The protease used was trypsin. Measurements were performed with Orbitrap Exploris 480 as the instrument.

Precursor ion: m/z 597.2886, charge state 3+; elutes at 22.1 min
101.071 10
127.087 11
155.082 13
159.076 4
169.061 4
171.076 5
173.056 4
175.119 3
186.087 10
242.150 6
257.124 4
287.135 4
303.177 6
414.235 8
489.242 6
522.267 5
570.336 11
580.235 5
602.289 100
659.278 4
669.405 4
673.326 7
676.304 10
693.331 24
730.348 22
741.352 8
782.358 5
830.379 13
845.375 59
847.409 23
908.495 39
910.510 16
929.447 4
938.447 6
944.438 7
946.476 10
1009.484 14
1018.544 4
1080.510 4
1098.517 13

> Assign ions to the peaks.
* 127.087 = a2+
* 155.082 = b2+
* 171.076 = internal-P(ox)G
* 175.119 = y1+
* 303.177 = y3+
* 489.242 = y5+
* 522.267 = b6+
* 602.289 = y6+
* 673.326 = y7+
* 676.304 = b8-NH3+
* 693.331 = b8+
* 730.348 = y8+
* 741.352 = y16++
* 830.379 = b10-NH3+
* 847.409 = b10+
* 929.447 = b11-NH3+
* 946.476 = b11+
* 1080.510 = y12-NH3+

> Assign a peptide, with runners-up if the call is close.
GPPGNVGNPGVNGAP(ox)GEAGR
Assignment confidence: good, 90%

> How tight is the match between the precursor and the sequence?
That is an error of -3.5 ppm, since the calculated m/z is 597.2907.

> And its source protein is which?
Collagen type I alpha 2 chain (COL1A2, A0A8C6E6G6, Moschus moschiferus), residues 905 to 924.

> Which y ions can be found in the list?
y1, y3, y5, y6, y7, y8 and y16.

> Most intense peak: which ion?
m/z 602.289, ion y6+, the last 6 residues (PGEAGR), charge 1+.